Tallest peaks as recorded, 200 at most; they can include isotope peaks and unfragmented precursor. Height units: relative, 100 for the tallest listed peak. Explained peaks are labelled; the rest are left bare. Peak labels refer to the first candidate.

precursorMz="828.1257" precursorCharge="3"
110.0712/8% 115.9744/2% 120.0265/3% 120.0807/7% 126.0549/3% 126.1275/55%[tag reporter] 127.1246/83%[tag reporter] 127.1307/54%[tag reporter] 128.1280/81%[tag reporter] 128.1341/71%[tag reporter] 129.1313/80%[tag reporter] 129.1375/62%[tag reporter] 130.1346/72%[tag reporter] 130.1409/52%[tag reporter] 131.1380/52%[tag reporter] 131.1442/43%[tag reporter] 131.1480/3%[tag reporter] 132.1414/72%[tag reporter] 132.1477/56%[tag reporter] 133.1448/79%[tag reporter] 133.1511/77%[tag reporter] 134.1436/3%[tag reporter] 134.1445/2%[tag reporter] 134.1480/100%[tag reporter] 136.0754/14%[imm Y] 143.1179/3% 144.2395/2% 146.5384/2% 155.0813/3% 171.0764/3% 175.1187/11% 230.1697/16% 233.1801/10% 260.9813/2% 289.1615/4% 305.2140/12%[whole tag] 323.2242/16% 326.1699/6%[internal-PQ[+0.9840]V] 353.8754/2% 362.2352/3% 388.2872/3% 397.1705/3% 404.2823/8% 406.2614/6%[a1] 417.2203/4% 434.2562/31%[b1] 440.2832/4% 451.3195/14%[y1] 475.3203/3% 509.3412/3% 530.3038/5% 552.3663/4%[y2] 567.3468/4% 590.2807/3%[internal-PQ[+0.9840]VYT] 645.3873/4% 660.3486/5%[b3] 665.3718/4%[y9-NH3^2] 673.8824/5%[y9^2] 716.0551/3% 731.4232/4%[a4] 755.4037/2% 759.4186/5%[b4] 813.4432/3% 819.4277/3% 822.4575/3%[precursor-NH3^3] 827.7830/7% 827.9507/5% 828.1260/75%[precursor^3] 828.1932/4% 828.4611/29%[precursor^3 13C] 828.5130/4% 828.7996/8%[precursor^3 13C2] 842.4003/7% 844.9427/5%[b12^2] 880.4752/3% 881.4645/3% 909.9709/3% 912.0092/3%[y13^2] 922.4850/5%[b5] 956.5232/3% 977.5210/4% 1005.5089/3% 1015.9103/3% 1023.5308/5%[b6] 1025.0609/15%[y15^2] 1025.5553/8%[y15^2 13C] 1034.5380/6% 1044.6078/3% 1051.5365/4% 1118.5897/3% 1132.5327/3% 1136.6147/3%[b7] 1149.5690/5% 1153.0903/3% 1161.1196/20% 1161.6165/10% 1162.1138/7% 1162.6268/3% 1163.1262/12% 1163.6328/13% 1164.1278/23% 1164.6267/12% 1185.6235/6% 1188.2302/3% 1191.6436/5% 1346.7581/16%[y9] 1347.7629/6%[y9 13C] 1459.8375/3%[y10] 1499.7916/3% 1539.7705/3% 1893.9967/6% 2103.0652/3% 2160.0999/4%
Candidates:
1. [+304.2071]-EPQ[+0.9840]VYTLPPSRDELTK[+304.2071] - near certain
Modified residues: a TMTpro tag on the N-terminus, deamidation on Q3 and a TMTpro tag on K16; Calculated mass: 2481.3612 Da; Bond coverage: 9 of 15; Residues whose order the peaks leave open: P2-Q3, P8-D12, E13-L14

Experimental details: Sample organism: Homo sapiens. The sample was digested using trypsin. The fragmentation method was HCD, and the measurements were made on Orbitrap Exploris 480.